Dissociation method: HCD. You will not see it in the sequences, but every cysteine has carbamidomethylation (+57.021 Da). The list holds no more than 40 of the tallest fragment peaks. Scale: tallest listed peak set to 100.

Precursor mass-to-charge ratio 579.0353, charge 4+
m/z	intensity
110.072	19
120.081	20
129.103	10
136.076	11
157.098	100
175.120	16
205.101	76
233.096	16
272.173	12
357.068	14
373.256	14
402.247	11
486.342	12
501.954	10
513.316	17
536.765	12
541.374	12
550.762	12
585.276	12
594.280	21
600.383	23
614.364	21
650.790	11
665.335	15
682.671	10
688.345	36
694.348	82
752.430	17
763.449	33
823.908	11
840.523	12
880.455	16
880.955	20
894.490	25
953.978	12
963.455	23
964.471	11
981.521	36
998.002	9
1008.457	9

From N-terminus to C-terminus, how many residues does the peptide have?
It contains 19 residues.

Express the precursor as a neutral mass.
First m/z − 1.00728, then × 4: 2312.112 Da.

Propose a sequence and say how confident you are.
TMSSFLDREQHSMYNLVVR
Confidence: 99%

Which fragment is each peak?
imm. H 110.072
imm. F 120.081
imm. Y 136.076
y1 175.120
a2 205.101
b2 233.096
y3 373.256
y4 486.342
y5 600.383
y16^3+ 665.335
y11^2+ 688.345
y17^3+ 694.348
y6 763.449
y13^2+ 823.908
y14^2+ 880.455
y14^2+ isotope 880.955
y7 894.490
y15^2+ 953.978
y8 981.521

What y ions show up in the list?
y1, y3, y4, y5, y6, y7, y8, y11, y13, y14, y15, y16 and y17.

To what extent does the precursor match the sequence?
+3.4 ppm, based on a calculated m/z of 579.0333.